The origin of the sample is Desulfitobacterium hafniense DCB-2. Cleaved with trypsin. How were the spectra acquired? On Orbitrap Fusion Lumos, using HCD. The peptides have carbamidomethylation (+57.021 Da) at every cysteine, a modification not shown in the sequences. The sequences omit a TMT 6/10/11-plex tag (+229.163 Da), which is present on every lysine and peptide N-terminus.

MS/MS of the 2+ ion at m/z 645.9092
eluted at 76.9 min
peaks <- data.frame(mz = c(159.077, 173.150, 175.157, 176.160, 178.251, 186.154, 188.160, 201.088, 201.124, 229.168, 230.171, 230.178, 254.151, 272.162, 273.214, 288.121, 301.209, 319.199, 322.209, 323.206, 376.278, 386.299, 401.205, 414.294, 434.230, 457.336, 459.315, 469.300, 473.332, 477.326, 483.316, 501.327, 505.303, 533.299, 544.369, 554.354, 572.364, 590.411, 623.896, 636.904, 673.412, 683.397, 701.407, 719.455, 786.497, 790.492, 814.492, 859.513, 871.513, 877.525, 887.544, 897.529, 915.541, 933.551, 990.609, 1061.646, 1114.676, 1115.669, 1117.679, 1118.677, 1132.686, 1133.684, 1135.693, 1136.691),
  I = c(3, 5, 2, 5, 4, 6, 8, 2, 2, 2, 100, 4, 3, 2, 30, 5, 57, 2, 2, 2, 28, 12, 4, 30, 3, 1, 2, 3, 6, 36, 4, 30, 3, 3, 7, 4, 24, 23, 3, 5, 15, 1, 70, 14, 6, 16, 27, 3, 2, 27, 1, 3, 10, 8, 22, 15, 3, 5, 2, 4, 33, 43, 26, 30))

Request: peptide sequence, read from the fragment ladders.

Neutral precursor mass: 1289.804 Da, from m/z 645.9092 at charge 2+.

With water plus a proton (19.018) as the starting point, the y ladder from the C-terminus reads:
y1 376.278: +357.260 = K(+229.16)
y2 477.326: +101.048 = T
y3 590.411: +113.085 = L/I
y4 719.455: +129.044 = E
y5 790.492: +71.037 = A
y6 877.525: +87.033 = S
y7 990.609: +113.084 = L/I
What is left from the last y ion to MH+: 300.20 = A with the terminal +229.16

b-ion series, N-terminus onward, starting at 1.007 (a proton):
b1 301.209: +300.202 = A with the terminal +229.16
b2 414.294: +113.085 = L/I
b3 501.327: +87.033 = S
b4 572.364: +71.037 = A
b5 701.407: +129.043 = E
b6 814.492: +113.085 = L/I
b7 915.541: +101.049 = T
From the last b ion to the whole peptide (MH+ - H2O): 357.26 = K(+229.16)

The peptide comes out as ALSAEITK, calculated mass 1289.796 Da. Note that the steps do not separate L from I.

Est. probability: 99%
Ions assigned: y1 at 376.278, y2 at 477.326, y3 at 590.411, y4 at 719.455, y5 at 790.492, y6 at 877.525, y7 at 990.609, b1 at 301.209, b2 at 414.294, b3 at 501.327, b4 at 572.364, b5 at 701.407, b6 at 814.492, b7 at 915.541, y2-H2O at 459.315, y6-H2O at 859.513, b3-H2O at 483.316, b4-H2O at 554.354, b5-H2O at 683.397, b7-H2O at 897.529, a1 at 273.214, a2 at 386.299, a3 at 473.332, a4 at 544.369, a5 at 673.412, a6 at 786.497, a7 at 887.544, parent-H2O^2 at 636.904, internal-SA at 159.077, internal-AE at 201.088, internal-LS at 201.124, internal-LSA-H2O at 254.151, internal-LSA at 272.162, internal-SAE at 288.121, internal-LSAE at 401.205, cleaved tag at 230.171